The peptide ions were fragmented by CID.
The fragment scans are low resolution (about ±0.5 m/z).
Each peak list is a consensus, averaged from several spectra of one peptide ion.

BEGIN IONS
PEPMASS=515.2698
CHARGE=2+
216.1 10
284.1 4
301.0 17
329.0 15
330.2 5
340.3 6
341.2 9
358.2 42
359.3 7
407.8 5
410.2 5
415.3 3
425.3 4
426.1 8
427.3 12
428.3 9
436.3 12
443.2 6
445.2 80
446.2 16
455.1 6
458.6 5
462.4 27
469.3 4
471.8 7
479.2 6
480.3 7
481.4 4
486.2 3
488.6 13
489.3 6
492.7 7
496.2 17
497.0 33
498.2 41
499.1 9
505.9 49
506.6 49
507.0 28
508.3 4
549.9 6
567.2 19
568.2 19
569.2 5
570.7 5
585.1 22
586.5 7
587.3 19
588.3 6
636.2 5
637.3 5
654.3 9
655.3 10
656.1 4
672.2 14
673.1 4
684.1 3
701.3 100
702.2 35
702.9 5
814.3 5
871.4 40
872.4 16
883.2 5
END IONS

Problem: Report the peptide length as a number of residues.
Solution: It contains 11 residues.

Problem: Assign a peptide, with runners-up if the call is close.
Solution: SAGINAASPNK
Certainty: 0.99

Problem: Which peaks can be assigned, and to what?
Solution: 216.1 is b(3) | 329.0 is b(4) | 341.2 is y(3)-NH3 | 358.2 is y(3) | 359.3 is y(3) M+1 | 407.8 is y(8) 2+ | 426.1 is b(5)-NH3 | 427.3 is y(9)-H2O 2+ or y(4)-H2O | 436.3 is y(9) 2+ | 443.2 is b(5) | 445.2 is y(4) | 446.2 is y(4) M+1 | 471.8 is y(10) 2+ | 486.2 is a(6) | 496.2 is b(6)-H2O | 505.9 is precursor-H2O 2+ | 567.2 is b(7)-H2O | 568.2 is b(7)-NH3 | 585.1 is b(7) | 587.3 is y(6) | 588.3 is y(6) M+1 | 654.3 is b(8)-H2O | 655.3 is b(8)-NH3 | 672.2 is b(8) | 673.1 is b(8) M+1 | 701.3 is y(7) | 702.2 is y(7) M+1 | 814.3 is y(8) | 871.4 is y(9) | 872.4 is y(9) M+1

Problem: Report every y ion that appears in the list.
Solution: y3, y4, y6, y7, y8, y9 and y10.

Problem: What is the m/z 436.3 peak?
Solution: m/z: 436.3 | Ion: y(9) 2+ | Description: the last 9 residues (GINAASPNK), charge 2+

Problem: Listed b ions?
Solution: b3, b4, b5, b7 and b8.

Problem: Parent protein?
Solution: Maltose/maltodextrin-binding periplasmic protein (malE, P0AEX9), residues 289 to 299.